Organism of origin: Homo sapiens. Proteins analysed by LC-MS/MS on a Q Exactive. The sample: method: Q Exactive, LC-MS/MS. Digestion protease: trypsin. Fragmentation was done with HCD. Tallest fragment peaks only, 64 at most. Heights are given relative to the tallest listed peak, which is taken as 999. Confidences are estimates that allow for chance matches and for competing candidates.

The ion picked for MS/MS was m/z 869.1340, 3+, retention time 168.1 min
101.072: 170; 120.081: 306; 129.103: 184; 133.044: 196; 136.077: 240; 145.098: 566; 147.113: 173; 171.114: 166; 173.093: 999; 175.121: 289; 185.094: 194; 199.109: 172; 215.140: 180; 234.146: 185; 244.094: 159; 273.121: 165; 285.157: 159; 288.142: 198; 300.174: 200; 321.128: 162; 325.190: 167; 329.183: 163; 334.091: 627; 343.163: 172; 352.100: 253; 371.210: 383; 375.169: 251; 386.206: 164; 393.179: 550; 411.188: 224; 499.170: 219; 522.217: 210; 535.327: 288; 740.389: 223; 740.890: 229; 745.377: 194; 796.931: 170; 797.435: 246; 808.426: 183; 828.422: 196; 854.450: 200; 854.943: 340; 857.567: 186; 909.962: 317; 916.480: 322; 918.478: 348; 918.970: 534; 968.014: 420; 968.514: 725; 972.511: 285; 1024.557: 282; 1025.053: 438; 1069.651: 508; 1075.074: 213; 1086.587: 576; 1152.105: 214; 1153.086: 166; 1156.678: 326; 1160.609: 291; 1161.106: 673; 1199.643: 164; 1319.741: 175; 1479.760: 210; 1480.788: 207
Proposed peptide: TAIGNTLVQDIC[Carbamidomethyl]YSPDTQKLLVR
Conf.: 99%
Monoisotopic mass: 2604.3581 Da
Bond coverage: 14 of 22
Protein's organism: Homo sapiens
Measured neutral mass: 2604.380 Da
Fragment annotation: 173.093 is b2, 968.514 is y16 2+ M+1, 1161.106 is y20 2+ M+1, 145.098 is a2, 1069.651 is y9, 1025.053 is y17 2+ M+1, 968.014 is y16 2+, 918.478 is y15 2+, 1156.678 is y10, 909.962 is y15-NH3 2+, 1160.609 is y20 2+, 175.121 is y1, 535.327 is y9 2+, 1024.557 is y17 2+, 797.435 is y13 2+ M+1, 136.077 is imm(Y), 740.890 is y12 2+ M+1, 740.389 is y12 2+, 1152.105 is y20-NH3 2+, 1075.074 is y18 2+, 1479.760 is y12, 854.450 is y14 2+, 133.044 is imm(C(cam)), 857.567 is y7, 1319.741 is y11, 343.163 is internal VQD, 101.072 is imm(Q), 796.931 is y13 2+, 325.190 is b4-H2O, 273.121 is internal GNT, 386.206 is internal IGNT, 329.183 is internal NTL, 285.157 is internal IGN